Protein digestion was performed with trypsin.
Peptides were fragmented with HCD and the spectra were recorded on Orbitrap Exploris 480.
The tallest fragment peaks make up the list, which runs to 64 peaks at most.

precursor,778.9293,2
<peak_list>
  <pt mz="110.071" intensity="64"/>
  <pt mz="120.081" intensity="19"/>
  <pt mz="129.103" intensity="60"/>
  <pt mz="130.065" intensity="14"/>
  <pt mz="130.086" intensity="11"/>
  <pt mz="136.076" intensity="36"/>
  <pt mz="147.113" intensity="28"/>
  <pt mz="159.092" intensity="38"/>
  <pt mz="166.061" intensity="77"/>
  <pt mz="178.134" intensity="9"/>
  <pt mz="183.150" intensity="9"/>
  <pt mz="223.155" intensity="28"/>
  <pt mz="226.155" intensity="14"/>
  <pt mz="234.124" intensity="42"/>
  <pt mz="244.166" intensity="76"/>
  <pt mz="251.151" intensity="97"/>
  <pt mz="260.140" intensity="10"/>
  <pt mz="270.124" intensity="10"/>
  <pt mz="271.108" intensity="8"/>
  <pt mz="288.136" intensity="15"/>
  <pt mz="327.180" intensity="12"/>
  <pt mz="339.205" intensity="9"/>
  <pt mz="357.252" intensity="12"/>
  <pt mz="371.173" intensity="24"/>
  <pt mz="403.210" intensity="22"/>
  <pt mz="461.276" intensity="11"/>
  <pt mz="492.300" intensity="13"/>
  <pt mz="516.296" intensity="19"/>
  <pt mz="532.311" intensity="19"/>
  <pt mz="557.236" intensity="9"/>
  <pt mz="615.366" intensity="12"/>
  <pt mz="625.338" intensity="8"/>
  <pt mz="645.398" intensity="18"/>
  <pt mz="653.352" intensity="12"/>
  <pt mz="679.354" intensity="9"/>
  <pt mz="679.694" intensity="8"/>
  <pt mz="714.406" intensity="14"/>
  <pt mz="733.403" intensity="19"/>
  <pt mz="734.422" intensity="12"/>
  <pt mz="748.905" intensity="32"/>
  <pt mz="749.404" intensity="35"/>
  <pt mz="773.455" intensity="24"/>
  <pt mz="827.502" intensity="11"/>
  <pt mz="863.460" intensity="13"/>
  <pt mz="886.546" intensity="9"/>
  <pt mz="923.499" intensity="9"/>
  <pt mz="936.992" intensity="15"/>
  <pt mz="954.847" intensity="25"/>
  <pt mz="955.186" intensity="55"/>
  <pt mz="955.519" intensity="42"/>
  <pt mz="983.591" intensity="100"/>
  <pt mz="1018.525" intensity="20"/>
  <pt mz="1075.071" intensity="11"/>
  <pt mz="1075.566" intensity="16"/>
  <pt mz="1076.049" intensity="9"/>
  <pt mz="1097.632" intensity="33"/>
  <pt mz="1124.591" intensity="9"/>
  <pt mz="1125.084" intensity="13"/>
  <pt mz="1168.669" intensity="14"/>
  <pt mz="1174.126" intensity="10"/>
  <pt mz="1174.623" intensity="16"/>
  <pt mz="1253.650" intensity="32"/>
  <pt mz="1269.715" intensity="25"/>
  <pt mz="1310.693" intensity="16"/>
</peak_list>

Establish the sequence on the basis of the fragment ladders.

The neutral mass of the precursor (m/z 778.9293, 2+) is 1555.844 Da.

y series from the C-terminal end, starting value H2O + H+ (19.018):
y1 147.113: +128.095 = K
y ion 461.276: +314.163 = a gap consistent with K + W
y ion 532.311: +71.035 = A
y ion 645.398: +113.087 = L/I
y ion 773.455: +128.057 = Q
y ion 886.546: +113.091 = L/I
y ion 983.591: +97.045 = P
y ion 1097.632: +114.041 = N
y ion 1168.669: +71.037 = A
y ion 1269.715: +101.046 = T
The last y ion falls 287.14 short of MH+, which corresponds to a gap consistent with M + R, or T + W

From these steps alone: [gap 287.14]TANPLQLA[gap 314.163]K. Read L as L or I.

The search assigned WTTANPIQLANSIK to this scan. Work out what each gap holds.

The gap of 287.14 is WT, calculated 287.127.
The gap of 314.163 is NSI, calculated 314.159.
The peptide's calculated mass is 1555.836 Da.

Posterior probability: 0.99
Assignments: {"y9": 983.591, "y1-H2O": 129.103, "imm W": 159.092, "y10": 1097.632, "y1": 147.113, "y12": 1269.715, "y7": 773.455, "b3-H2O": 371.173, "y5": 532.311, "y6": 645.398, "b2": 288.136, "y11": 1168.669, "y9(2+)": 492.300, "y4": 461.276, "y1-NH3": 130.086, "b2-H2O": 270.124, "a2": 260.140, "b5-NH3": 557.236, "y8": 886.546, "int(PIQ)": 339.205}